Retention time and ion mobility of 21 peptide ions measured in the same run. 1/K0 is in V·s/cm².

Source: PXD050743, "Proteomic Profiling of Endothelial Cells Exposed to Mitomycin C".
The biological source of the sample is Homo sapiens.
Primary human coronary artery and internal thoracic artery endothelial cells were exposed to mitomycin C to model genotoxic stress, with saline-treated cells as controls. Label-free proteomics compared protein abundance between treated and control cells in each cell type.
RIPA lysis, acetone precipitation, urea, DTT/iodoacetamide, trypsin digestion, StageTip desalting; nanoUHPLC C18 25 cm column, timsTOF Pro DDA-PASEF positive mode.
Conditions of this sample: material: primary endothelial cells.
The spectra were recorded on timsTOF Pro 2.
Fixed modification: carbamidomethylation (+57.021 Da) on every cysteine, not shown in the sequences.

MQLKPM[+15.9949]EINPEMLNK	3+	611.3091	32.3	0.857
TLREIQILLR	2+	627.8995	39.9	0.973
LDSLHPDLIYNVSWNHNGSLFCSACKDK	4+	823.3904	47.7	1.030
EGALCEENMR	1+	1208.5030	12.0	1.493
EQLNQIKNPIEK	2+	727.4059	19.5	1.015
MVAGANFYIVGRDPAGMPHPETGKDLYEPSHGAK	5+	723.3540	35.6	0.976
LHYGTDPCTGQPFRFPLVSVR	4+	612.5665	46.7	0.909
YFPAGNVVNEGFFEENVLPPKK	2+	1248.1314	51.6	1.324
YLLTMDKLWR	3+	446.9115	45.9	0.731
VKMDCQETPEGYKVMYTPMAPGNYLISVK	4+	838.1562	47.9	1.026
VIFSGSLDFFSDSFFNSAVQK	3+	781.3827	62.2	0.952
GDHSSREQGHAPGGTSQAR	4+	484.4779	5.3	0.790
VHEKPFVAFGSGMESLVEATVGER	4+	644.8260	55.4	0.918
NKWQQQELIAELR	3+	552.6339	32.8	0.793
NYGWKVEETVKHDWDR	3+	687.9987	24.9	0.904
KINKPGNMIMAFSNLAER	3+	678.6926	40.9	0.866
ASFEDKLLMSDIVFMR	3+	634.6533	57.3	0.822
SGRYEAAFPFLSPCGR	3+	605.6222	43.2	0.780
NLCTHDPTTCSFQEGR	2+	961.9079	14.9	1.087
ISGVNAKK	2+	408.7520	5.9	0.773
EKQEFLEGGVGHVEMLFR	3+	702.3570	46.5	0.917